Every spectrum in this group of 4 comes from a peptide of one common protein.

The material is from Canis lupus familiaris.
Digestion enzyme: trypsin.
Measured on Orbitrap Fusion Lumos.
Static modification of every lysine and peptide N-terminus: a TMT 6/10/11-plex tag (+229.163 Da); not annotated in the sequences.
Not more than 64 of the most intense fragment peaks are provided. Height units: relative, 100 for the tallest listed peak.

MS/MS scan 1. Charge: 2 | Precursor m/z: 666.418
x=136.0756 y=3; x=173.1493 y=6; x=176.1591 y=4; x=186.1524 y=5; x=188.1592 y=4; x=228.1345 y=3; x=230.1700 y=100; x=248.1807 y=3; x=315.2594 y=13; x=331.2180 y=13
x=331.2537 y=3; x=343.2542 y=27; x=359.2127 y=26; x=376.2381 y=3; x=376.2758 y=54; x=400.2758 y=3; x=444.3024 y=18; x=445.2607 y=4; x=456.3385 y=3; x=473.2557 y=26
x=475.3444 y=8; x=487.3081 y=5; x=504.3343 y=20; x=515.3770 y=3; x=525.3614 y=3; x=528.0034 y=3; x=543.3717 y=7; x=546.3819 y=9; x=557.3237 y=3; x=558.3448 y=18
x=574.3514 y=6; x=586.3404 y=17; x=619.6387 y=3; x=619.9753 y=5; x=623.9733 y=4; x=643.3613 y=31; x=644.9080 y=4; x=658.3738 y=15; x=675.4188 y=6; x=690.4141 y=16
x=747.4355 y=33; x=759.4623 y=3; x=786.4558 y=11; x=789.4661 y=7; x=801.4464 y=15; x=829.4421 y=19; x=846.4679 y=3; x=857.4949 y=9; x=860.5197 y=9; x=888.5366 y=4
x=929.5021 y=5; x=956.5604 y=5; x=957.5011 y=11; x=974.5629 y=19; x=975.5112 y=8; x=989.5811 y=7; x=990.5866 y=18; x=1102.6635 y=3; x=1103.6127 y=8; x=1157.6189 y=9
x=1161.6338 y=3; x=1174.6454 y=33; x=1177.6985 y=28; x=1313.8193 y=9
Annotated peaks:
376.2758 → y1 +K
475.3444 → y2 +V
546.3819 → y3 +A
675.4188 → y4 +E
789.4661 → y5 +N
888.5366 → y6 +V
989.5811 → y7 +T
343.2542 → b1 +L
444.3024 → b2 +T
543.3717 → b3 +V
786.4558 → b5 +NE
857.4949 → b6 +A
956.5604 → b7 +V
525.3614 → b3-18
315.2594 → a1
515.3770 → a3
230.1700 → intact tag
Leading candidate: LTVNEAVK, secure

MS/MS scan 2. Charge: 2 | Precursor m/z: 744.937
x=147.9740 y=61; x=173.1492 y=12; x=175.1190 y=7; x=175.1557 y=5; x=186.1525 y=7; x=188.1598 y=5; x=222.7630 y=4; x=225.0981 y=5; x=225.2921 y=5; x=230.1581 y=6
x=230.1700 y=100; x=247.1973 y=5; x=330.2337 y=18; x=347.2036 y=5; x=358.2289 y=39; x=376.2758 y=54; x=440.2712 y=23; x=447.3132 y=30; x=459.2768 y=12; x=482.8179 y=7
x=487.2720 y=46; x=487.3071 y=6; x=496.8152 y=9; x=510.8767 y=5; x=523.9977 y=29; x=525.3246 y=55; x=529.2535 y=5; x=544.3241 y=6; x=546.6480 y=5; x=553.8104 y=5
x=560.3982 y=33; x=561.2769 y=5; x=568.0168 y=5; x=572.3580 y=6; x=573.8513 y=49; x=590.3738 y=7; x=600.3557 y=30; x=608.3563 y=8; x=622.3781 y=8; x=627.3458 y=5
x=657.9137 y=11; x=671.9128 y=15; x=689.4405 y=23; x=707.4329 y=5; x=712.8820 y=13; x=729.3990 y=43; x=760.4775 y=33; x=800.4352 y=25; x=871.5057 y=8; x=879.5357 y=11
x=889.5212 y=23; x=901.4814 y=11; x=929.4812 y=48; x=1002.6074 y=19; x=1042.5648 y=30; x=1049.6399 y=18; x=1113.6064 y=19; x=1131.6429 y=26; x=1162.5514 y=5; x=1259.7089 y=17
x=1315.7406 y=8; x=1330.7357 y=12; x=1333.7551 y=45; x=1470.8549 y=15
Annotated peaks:
376.2758 → y1 +K
447.3132 → y2 +A
560.3982 → y3 +L
689.4405 → y4 +E
760.4775 → y5 +A
889.5212 → y6 +E
1002.6074 → y7 +L
1131.6429 → y8 +E
358.2289 → b1 +Q
487.2720 → b2 +E
600.3557 → b3 +L
729.3990 → b4 +E
800.4352 → b5 +A
929.4812 → b6 +E
1042.5648 → b7 +L
1113.6064 → b8 +A
871.5057 → y6-18
330.2337 → a1
459.2768 → a2
572.3580 → a3
901.4814 → a6
230.1700 → intact tag
Leading candidate: QELEAELAK, secure

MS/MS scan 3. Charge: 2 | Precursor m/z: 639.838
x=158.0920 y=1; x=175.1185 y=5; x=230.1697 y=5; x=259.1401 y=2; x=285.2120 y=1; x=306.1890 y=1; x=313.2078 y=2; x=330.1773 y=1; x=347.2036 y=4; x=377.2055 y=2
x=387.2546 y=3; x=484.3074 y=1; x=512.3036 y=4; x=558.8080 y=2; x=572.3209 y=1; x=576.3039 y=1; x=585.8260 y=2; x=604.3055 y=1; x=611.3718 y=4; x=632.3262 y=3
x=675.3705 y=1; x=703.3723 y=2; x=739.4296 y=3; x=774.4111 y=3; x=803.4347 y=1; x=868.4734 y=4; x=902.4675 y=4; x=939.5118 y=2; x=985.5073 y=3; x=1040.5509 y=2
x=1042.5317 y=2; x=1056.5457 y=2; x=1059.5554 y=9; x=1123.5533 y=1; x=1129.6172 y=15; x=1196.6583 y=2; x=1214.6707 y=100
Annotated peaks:
175.1185 → y1 +R
347.2036 → y3 +AT
604.3055 → y5 +QE
703.3723 → y6 +V
774.4111 → y7 +A
902.4675 → y8 +Q
377.2055 → b1 +M(+15.99)
576.3039 → b3 +QA
675.3705 → b4 +V
803.4347 → b5 +Q
158.0920 → y1-17
259.1401 → y2-17
330.1773 → y3-17
512.3036 → b3-64
611.3718 → b4-64
739.4296 → b5-64
868.4734 → b6-64
939.5118 → b7-64
1040.5509 → b8-64
230.1697 → intact tag
Leading candidate: M(+15.99)QAVQEATR, secure

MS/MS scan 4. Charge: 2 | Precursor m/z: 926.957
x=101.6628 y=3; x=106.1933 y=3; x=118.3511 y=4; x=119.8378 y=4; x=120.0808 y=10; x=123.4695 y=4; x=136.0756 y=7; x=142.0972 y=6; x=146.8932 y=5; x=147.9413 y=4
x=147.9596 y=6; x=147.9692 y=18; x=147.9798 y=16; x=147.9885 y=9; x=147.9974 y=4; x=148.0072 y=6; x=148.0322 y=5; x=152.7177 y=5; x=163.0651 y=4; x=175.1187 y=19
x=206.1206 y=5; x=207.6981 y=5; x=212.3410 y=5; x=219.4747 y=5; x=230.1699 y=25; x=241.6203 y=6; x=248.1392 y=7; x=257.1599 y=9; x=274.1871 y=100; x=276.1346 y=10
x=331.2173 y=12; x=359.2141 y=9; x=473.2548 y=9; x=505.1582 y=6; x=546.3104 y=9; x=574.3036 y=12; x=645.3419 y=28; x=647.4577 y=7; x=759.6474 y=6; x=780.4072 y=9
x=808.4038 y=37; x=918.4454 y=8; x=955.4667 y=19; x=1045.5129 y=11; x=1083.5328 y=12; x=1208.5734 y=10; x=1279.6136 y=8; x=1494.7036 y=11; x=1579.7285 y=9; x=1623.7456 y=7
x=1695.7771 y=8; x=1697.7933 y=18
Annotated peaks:
175.1187 → y1 +R
274.1871 → y2 +V
1045.5129 → y8
1208.5734 → y9 +Y
1279.6136 → y10 +A
1494.7036 → y12 +NT
359.2141 → b1 +E
473.2548 → b2 +N
574.3036 → b3 +T
645.3419 → b4 +A
808.4038 → b5 +Y
955.4667 → b6 +F
1083.5328 → b7 +Q
1579.7285 → b11
257.1599 → y2-17
331.2173 → a1
546.3104 → a3
780.4072 → a5
918.4454 → p-17^2
248.1392 → internal FQ-28
276.1346 → internal FQ
120.0808 → Imm-F
136.0756 → Imm-Y
230.1699 → intact tag
Leading candidate: ENTAYFQFFSDVR, secure

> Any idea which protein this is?
Plectin (PLEC, A0A8I3N0L9).